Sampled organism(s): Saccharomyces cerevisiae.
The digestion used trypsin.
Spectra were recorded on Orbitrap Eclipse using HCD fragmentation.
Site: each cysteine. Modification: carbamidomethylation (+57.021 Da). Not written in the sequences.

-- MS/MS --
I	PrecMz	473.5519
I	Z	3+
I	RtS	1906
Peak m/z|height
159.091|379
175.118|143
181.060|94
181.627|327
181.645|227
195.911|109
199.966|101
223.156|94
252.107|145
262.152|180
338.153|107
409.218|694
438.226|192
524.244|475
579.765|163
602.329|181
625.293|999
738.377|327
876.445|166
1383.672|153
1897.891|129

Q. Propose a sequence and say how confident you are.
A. ENWNHITDFSR
P(correct): 0.99

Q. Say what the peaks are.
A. 159.091: immonium W; 175.118: y1+; 252.107: int. NH; 262.152: y2+; 409.218: y3+; 438.226: y7++; 524.244: y4+; 579.765: y9-NH3++; 625.293: y5+; 738.377: y6+

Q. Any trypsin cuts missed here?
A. Zero missed sites.

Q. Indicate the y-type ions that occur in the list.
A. y1, y2, y3, y4, y5, y6 and y7.